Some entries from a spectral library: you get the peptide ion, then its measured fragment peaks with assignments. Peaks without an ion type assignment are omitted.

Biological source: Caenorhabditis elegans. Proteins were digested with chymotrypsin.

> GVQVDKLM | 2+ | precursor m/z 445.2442
```text
(101.071,11) imm Q
(104.053,4) imm M
(129.102,100) a2
(150.059,14) y1
(157.097,12) b2
(263.143,5) y2
(285.156,9) b3
(343.198,5) int. VDK
(357.214,7) int. DKL
(391.238,6) y3
(456.282,10) int. VDKL
(471.256,2) int. QVDK
(506.265,9) y4
(605.333,3) y5
(715.381,17) y6-H2O
```
Posterior probability: 99%

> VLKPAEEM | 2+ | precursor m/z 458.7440
```text
(102.055,22) imm E
(104.053,31) imm M
(150.059,95) y1
(185.165,97) a2
(213.160,19) b2
(261.091,46) y2-H2O
(297.192,14) int. KPA
(298.140,100) int. PAE
(330.130,14) int. AEE
(390.134,10) y3-H2O
(426.235,23) int. KPAE
(427.183,82) int. PAEE
(558.224,19) y5-H2O
(576.235,78) y5
(638.388,16) b6
(686.318,21) y6-H2O
(704.330,64) y6
(817.413,11) y7
```
Posterior probability: 99%